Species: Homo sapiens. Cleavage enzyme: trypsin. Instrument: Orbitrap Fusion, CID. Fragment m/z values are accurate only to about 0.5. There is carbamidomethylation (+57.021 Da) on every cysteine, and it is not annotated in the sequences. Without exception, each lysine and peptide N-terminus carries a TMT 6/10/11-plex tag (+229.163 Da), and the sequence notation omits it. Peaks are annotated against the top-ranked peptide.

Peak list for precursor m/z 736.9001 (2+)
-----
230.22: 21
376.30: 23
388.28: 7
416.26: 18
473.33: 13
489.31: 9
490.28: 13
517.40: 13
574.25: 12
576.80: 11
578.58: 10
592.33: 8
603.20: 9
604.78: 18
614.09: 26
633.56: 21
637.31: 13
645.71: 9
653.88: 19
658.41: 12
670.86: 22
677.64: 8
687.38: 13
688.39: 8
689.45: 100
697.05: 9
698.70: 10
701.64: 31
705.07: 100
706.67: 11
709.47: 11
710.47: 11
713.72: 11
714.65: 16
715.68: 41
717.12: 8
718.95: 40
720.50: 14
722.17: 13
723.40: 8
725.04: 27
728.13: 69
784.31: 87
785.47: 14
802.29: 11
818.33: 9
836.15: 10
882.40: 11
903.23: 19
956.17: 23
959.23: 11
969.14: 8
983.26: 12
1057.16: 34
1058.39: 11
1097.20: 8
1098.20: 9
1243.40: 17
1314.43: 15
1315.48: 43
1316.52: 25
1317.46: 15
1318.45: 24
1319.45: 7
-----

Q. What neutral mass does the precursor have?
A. Mass (neutral) 1471.786 Da, computed as (m/z − 1.00728) × 2.

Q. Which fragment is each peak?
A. {"376.30": "y1", "490.28": "y2", "637.31": "y3", "784.31": "y4", "1057.16": "y7", "416.26": "b1", "517.40": "b2", "574.25": "b3", "689.45": "b4", "983.26": "b6", "473.33": "y2-NH3", "882.40": "y5-NH3", "818.33": "b5-H2O", "388.28": "a1", "489.31": "a2", "728.13": "precursor-H2O^2", "785.47": "y4 isotope"}

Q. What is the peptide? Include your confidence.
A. WTGDFFNK (confident)

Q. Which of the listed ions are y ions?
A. y1, y2, y3, y4 and y7.

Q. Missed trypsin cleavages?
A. Missed cleavages: none.